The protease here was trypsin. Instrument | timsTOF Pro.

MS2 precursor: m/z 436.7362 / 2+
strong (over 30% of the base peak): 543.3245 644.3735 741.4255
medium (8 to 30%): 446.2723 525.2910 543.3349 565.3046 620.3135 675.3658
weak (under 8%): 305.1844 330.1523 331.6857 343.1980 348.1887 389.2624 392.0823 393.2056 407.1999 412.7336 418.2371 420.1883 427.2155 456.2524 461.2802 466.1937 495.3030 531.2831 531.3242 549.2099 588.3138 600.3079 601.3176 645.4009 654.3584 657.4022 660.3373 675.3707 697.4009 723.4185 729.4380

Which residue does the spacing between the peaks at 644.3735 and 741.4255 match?
They sit 97.0520 apart, and that matches proline (P) (residue mass 97.0528).

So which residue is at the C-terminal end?
Residue: arginine (R).

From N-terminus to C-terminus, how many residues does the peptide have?
A total of 8 residues.

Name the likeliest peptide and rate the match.
MPTPSLAR 99%

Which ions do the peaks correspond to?
  330.1523 b3
  446.2723 y4
  543.3245 y5
  644.3735 y6
  723.4185 y7-18
  741.4255 y7

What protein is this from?
CAAX prenyl protease 2/Lysostaphin resistance protein A-like domain-containing protein (CC_0679, Q9AAC3), residues 1 to 8.

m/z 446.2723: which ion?
Identity of m/z 446.2723: y4 - the last 4 residues (SLAR), charge 1+.

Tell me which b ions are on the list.
b3.

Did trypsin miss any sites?
The peptide contains none.